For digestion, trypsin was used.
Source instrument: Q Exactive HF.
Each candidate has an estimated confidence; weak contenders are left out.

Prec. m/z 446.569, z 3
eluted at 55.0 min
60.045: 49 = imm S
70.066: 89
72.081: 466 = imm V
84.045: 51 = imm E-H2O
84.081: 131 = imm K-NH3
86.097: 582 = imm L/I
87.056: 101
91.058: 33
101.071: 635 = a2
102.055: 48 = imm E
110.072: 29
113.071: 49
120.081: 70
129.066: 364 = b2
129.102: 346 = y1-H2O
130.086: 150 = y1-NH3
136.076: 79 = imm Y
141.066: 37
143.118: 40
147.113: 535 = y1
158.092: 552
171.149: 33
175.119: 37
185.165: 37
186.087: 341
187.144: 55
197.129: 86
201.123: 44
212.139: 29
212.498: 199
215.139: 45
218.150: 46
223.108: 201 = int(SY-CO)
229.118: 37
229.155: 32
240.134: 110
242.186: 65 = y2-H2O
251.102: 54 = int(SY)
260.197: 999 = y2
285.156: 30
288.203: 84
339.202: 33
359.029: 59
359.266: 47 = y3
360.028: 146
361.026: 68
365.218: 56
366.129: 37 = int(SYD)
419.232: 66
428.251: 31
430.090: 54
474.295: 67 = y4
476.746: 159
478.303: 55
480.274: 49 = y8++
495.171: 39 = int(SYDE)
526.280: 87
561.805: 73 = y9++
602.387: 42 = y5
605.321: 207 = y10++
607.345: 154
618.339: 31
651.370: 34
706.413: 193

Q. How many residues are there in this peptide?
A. Residue count: 12.

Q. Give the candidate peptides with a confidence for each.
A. GASYDEIKDVIK
Assignment confidence: 0.99

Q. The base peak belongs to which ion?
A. That's y2 at m/z 260.197, in other words the last 2 residues (IK), charge 1+.